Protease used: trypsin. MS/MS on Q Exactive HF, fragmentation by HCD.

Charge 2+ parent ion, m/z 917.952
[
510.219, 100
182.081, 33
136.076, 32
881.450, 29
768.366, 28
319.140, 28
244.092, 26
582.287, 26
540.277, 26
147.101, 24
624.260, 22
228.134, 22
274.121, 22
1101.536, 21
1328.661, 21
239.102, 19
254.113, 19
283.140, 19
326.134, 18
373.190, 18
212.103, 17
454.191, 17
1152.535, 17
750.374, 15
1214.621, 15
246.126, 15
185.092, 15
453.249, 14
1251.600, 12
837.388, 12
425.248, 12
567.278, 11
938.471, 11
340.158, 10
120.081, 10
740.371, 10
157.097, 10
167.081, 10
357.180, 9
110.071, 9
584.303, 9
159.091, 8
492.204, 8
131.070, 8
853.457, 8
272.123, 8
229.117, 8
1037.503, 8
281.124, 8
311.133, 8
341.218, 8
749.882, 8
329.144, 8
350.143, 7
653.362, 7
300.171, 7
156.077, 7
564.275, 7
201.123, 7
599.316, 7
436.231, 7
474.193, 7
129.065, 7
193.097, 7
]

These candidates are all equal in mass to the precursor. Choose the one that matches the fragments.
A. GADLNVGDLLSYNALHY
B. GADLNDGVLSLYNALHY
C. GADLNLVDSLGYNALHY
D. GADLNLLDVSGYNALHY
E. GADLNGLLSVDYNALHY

GADLNLVDSLGYNALHY, listed as C.

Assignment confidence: confident, 99%
Fragment ions:
  182.081 y1
  319.140 y2
  837.388 y7
  1037.503 y9
  1152.535 y10
  1251.600 y11
  129.065 b2
  244.092 b3
  357.180 b4
  584.303 b6
  454.191 b5-NH3
  567.278 b6-NH3
  341.218 LNL internal
  436.231 NALH internal
  110.071 imm. H
  136.076 imm. Y